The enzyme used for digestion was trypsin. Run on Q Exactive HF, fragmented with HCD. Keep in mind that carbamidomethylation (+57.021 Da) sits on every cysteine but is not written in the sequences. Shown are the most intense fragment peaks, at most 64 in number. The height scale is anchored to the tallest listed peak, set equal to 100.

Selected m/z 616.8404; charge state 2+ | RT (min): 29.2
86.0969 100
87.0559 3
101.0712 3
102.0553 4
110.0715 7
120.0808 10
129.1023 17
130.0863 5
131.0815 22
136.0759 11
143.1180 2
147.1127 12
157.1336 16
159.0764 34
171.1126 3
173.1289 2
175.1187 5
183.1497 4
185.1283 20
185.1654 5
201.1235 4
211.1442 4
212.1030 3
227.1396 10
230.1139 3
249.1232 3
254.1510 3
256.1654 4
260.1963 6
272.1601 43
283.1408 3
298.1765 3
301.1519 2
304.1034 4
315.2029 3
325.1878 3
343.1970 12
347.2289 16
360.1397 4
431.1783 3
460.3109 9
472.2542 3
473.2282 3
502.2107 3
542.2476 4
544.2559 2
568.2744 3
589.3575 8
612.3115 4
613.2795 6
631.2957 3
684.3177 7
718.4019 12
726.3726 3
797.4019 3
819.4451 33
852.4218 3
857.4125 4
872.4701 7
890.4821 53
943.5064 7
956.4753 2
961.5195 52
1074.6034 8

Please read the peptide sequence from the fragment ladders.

For precursor m/z 616.8404 and charge 2+: neutral mass 1231.666 Da.

Stepping through the y ions from the C-terminus, beginning from water plus a proton (19.018):
y1 147.1127: +128.0949 = K
y2 260.1963: +113.0836 = L/I
y3 347.2289: +87.0326 = S
y4 460.3109: +113.0820 = L/I
y5 589.3575: +129.0466 = E
y6 718.4019: +129.0444 = E
y7 819.4451: +101.0432 = T
y8 890.4821: +71.0370 = A
y9 961.5195: +71.0374 = A
y10 1074.6034: +113.0839 = L/I
From the last y ion to the intact peptide (MH+): 158.07 = tentatively A + S, or G + T, order unknown

b series (read from the N-terminus; start 1.007, a proton):
b2 159.0764: +158.0691 = tentatively A + S, or G + T, order unknown
b3 272.1601: +113.0837 = L/I
b4 343.1970: +71.0369 = A

Partial sequence: (158.0691 Da)LAATEELSLK. Each L may be isoleucine.

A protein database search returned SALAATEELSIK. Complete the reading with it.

SA weighs 158.069, for the gap of 158.0691.
The whole peptide comes to 1231.666 Da, against 1231.666 measured.

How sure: very strong
Annotation:
147.11	y_1
260.20	y_2
347.23	y_3
460.31	y_4
589.36	y_5
718.40	y_6
819.45	y_7
890.48	y_8
961.52	y_9
1074.60	y_10
159.08	b_2
272.16	b_3
343.20	b_4
129.10	y_1-H2O
130.09	y_1-NH3
872.47	y_8-H2O
943.51	y_9-H2O
472.25	y_9-H2O^2
254.15	b_3-H2O
325.19	b_4-H2O
131.08	a_2
315.20	a_4
157.13	int(AL-CO)
173.13	int(LS-CO)
185.13	int(AL)
201.12	int(LS)
256.17	int(ALA)
360.14	int(TEE)
431.18	int(ATEE)
86.10	immonium L/I
102.06	immonium E